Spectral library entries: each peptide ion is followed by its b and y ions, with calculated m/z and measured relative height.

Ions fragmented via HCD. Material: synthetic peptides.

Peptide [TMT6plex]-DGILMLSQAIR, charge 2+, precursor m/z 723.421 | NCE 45
175.119 999 y1
288.203 130 y2
345.197 390 b1
359.240 90 y3
402.219 450 b2
487.299 440 y4
515.303 549 b3
574.331 70 y5
628.387 819 b4
687.415 70 y6
759.427 509 b5
818.455 60 y7
872.511 110 b6
931.539 60 y8
959.543 70 b7
1101.645 170 y10

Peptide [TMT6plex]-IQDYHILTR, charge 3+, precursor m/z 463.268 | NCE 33
175.119 130 y1
276.167 80 y2
320.200 330 y5++
343.254 110 b1
389.251 460 y3
401.732 170 y6++
443.735 190 b5++
471.313 100 b2
500.277 40 b6++
502.335 779 y4
586.340 999 b3
639.394 160 y5
749.403 430 b4
802.457 30 y6
886.462 30 b5
1045.542 20 y8

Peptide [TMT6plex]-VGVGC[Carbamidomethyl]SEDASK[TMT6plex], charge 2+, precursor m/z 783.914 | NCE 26
329.239 529 b1
376.276 150 y1
386.260 130 b2
463.308 120 y2
485.328 350 b3
534.345 999 y3
542.350 90 b4
619.798 40 y10++
649.372 160 y4
702.381 70 b5
778.414 70 y5
789.413 50 b6
865.446 110 y6
918.455 110 b7
1033.482 719 b8
1082.499 290 y8
1104.519 50 b9
1238.588 380 y10

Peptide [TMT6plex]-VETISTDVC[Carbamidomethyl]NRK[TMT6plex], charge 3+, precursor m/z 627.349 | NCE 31
323.714 20 y3++
329.239 70 b1
376.276 70 y1
453.263 999 y5++
458.281 70 b2
510.777 10 y6++
559.329 50 b3
561.300 10 y7++
604.816 30 y8++
661.358 30 y9++
672.413 70 b4
711.882 100 y10++
752.885 20 b11++
759.445 30 b5
776.404 180 y11++
806.450 20 y4
860.493 20 b6
975.520 450 b7
1020.546 30 y6
1074.588 30 b8
1208.625 20 y8

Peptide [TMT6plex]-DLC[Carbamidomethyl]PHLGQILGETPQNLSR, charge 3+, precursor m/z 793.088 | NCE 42
175.119 120 y1
262.151 40 y2
345.197 220 b1
375.235 30 y3
408.222 10 y7++
426.715 769 b5++
458.281 310 b2
483.257 150 b6++
489.278 40 y4
511.768 280 b7++
575.797 220 b8++
618.312 999 b3
632.339 40 b9++
714.389 160 y6
715.365 80 b4
781.914 10 b12++
815.437 90 y7
852.424 90 b5
944.480 30 y8
965.508 10 b6
1001.501 160 y9
1022.529 10 b7
1114.585 130 y10
1227.669 40 y11
1355.728 10 y12
1412.749 70 y13
1525.833 20 y14

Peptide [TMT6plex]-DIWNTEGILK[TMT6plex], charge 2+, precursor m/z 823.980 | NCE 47
345.197 999 b1
376.276 200 y1
458.281 250 b2
489.360 110 y2
602.444 20 y3
644.361 70 b3
659.465 50 y4
758.403 60 b4
788.508 10 y5
859.451 20 b5
988.494 20 b6
1045.515 30 b7

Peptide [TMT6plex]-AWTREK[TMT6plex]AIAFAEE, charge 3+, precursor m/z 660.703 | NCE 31
148.060 789 y1
277.103 263 y2
301.207 263 b1
348.140 105 y3
372.721 105 b4++
437.243 158 b5++
495.209 105 y4
615.872 105 b6++
651.390 263 b7++
707.932 473 b8++
743.451 947 b9++
744.435 158 b4
816.985 999 b10++
840.451 263 y12++
852.503 894 b11++
917.025 526 b12++

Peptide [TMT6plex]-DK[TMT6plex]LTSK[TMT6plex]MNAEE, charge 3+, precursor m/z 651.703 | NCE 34
148.060 264 y1
277.103 88 y2
345.197 999 b1
351.731 529 b2++
408.273 441 b3++
458.797 411 b4++
502.313 206 b5++
680.942 206 b6++
746.462 235 b7++
803.484 441 b8++
804.955 676 y10++
839.002 176 b9++
903.524 88 b10++
950.481 88 y6
1037.513 147 y7
1138.561 206 y8
1251.645 118 y9

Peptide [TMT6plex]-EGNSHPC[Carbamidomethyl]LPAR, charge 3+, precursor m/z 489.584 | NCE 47
175.119 759 y1
246.156 60 y2
343.209 589 y3
357.192 40 y6++
359.213 400 b1
377.688 70 b5++
416.234 410 b2
426.214 10 b6++
456.293 350 y4
506.229 30 b7++
530.277 999 b3
616.324 539 y5
617.309 529 b4
713.376 480 y6
754.368 60 b5

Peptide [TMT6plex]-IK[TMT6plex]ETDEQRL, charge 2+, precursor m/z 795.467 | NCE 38
288.203 50 y2
343.254 180 b1
416.262 829 y3
523.318 370 b5++
545.304 999 y4
587.840 100 b6++
624.343 70 y8++
651.869 170 b7++
660.331 80 y5
700.512 110 b2
729.919 420 b8++
761.379 200 y6
829.555 180 b3
930.602 40 b4
1045.629 739 b5
1174.672 250 b6
1247.679 150 y8
1302.731 80 b7

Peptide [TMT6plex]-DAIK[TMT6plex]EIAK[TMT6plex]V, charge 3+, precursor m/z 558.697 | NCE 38
345.197 749 b1
416.234 333 b2
443.792 333 b4++
475.344 333 y2
508.313 999 b5++
529.318 333 b3
546.381 666 y3
564.855 666 b6++
573.387 416 y6++
600.374 333 b7++
629.929 250 y7++
659.465 333 y4
665.447 833 y8++
788.508 250 y5

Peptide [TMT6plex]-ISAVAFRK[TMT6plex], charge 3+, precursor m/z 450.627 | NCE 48
266.692 10 y2++
343.254 450 b1
375.745 20 y4++
376.276 679 y1
425.279 10 y5++
430.286 849 b2
460.798 10 y6++
487.803 20 b7++
501.323 999 b3
504.314 80 y7++
600.392 370 b4
671.429 150 b5
750.482 30 y4
1007.620 50 y7

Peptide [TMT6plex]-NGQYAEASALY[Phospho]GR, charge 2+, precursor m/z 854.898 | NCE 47
175.119 669 y1
232.140 290 y2
344.213 629 b1
401.235 490 b2
475.170 180 y3
529.293 999 b3
588.254 110 y4
659.291 150 y5
692.357 500 b4
746.323 100 y6
763.394 310 b5
817.360 140 y7
892.436 280 b6
963.473 90 b7
1050.505 110 b8